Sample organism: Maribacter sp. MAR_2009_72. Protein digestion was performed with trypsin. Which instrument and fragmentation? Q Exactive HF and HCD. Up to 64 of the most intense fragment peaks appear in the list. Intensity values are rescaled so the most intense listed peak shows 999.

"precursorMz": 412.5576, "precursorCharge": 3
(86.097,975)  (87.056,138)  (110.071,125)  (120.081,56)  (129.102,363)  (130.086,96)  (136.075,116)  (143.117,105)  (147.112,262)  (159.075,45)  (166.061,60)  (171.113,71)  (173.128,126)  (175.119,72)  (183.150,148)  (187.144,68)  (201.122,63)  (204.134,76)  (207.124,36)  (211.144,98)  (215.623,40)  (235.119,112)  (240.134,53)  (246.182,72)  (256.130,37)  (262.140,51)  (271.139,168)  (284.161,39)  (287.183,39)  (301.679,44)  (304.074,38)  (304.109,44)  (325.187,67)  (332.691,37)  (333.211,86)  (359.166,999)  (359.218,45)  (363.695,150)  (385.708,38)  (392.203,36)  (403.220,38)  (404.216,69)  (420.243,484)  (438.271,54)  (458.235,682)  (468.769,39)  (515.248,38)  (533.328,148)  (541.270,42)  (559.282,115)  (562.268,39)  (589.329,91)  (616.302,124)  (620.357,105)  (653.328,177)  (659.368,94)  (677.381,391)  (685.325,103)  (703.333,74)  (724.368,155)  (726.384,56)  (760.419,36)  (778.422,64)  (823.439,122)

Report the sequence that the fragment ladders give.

For precursor m/z 412.5576 and charge 3+: neutral mass 1234.651 Da.

The y series is read from the C-terminus and starts from water plus a proton (19.018):
y1 147.112: +128.094 = K
y2 246.182: +99.070 = V
y3 333.211: +87.029 = S
y4 420.243: +87.032 = S
y5 533.328: +113.085 = L/I
y6 620.357: +87.029 = S
y7 677.381: +57.024 = G
y8 778.422: +101.041 = T
From the last y ion to the whole peptide (MH+): 457.24 = a gap (residues unknown)

We read the b series from the N-terminus, starting from a proton (1.007):
b 359.166: +358.159 = a gap (residues unknown)
b 458.235: +99.069 = V
b 559.282: +101.047 = T
b 616.302: +57.020 = G
b 703.333: +87.031 = S

The steps fix <358.159>VTGSLSSVK, where a mass stands for residues that they leave open. Mass does not tell L from I, so L stands for either.

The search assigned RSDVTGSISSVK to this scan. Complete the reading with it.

RSD weighs 358.160, for the gap of 358.159.
The peptide's calculated mass is 1234.652 Da.

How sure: 99%
What each peak is:
147.112	y1
246.182	y2
333.211	y3
420.243	y4
533.328	y5
620.357	y6
677.381	y7
778.422	y8
359.166	b3
458.235	b4
559.282	b5
616.302	b6
703.333	b7
129.102	y1-H2O
130.086	y1-NH3
403.220	y4-NH3
301.679	y6-H2O++
659.368	y7-H2O
760.419	y8-H2O
541.270	b5-H2O
271.139	b5-H2O++
685.325	b7-H2O
159.075	int TG
173.128	int VT-CO
201.122	int VT
86.097	imm L/I